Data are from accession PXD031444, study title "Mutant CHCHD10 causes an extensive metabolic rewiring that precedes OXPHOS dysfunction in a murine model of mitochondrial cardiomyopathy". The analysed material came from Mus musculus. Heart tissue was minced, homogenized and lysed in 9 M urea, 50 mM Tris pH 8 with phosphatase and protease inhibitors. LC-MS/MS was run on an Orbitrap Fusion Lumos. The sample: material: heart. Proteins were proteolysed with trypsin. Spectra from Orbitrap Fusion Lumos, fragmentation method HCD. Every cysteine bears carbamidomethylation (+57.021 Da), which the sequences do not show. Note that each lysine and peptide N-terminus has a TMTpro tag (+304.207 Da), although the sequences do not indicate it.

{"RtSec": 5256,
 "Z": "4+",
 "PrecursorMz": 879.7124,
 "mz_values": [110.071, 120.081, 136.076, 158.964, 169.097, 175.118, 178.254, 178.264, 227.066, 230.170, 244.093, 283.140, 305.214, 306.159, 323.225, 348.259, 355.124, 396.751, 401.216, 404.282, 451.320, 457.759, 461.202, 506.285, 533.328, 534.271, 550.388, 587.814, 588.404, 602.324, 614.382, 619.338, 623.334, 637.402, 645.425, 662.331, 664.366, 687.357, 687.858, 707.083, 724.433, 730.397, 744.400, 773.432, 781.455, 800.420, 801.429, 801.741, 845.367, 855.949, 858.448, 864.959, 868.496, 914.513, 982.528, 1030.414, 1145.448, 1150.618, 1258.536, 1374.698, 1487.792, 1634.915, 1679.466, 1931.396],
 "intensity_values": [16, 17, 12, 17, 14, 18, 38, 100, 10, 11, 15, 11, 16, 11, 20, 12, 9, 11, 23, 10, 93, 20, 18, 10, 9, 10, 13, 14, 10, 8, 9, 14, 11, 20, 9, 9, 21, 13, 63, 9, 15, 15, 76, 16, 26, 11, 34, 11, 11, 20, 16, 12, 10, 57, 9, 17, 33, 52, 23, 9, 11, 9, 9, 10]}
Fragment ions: 110.071 [immonium H]; 136.076 [immonium Y]; 169.097 [AP internal]; 283.140 [PAN internal]; 305.214 [whole tag]; 401.216 [b(4)²⁺]; 404.282 [b(1)]; 451.320 [y(1)]; 457.759 [b(5)²⁺]; 461.202 [PYAE internal]; 506.285 [b(6)²⁺]; 533.328 [b(2)]; 587.814 [b(7)²⁺]; 602.324 [y(9)-H2O²⁺]; 623.334 [b(8)²⁺]; 637.402 [y(2)]; 664.366 [b(3)]; 687.858 [b(9)²⁺]; 724.433 [y(3)]; 744.400 [b(10)²⁺]; 773.432 [a(4)]; 781.455 [y(4)]; 801.429 [b(4)]; 855.949 [b(13)-H2O²⁺]; 864.959 [b(13)²⁺]; 868.496 [y(5)]; 914.513 [b(5)]; 982.528 [y(6)]; 1150.618 [y(8)]; 1374.698 [b(9)]; 1487.792 [b(10)]
Call: VEMHLPYAELPSGPPGLTTAPANSGSWK (90%)
Molecular formula: C147[13C]14H249N35[15N]4O46S
Monoisotopic mass: 3514.8416 Da
Mass error: -6.0 ppm
Share of listed intensity explained: 57%
Bond coverage: 18 of 27
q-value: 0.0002
From protein: Transforming, acidic coiled-coil containing protein 2 (Tacc2, E9Q8T1)
Position in protein: 318-345
Stretches of unproven order: P11-G13, P14-A20, P21-A22